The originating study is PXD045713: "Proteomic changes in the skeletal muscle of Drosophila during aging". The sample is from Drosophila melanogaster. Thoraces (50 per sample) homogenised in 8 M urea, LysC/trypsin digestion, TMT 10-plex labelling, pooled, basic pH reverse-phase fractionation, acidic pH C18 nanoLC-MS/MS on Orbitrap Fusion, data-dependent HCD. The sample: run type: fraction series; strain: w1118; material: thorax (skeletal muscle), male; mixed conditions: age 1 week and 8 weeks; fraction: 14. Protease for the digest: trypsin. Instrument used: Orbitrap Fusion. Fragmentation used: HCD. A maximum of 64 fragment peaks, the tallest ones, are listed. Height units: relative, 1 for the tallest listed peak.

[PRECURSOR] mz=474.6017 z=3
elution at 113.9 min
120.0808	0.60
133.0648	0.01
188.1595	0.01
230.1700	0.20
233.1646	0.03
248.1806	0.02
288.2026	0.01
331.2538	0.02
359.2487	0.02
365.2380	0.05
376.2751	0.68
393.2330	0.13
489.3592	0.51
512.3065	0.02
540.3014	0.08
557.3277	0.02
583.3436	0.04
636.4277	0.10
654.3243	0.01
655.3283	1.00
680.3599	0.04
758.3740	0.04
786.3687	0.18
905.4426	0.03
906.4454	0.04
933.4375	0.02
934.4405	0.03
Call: [+229.1629]-YFDMFLK[+229.1629]
Confidence: near certain, 99%
Modifications: a TMT 6/10/11-plex tag on the N-terminus and a TMT 6/10/11-plex tag on K7 | Elemental formula: C64[13C]8H106N10[15N]2O15S | Monoisotopic mass: 1420.7830 Da | Precursor error: +0.2 ppm | Intensity explained: 93% | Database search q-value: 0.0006 | Order not fixed by the main ion series: none
Fragment annotation: 376.2751: y1 | 489.3592: y2 | 636.4277: y3 | 393.2330: b1 | 540.3014: b2 | 655.3283: b3 | 786.3687: b4 | 933.4375: b5 | 359.2487: y1-NH3 | 365.2380: a1 | 512.3065: a2 | 758.3740: a4 | 905.4426: a5 | 120.0808: imm F | 230.1700: whole tag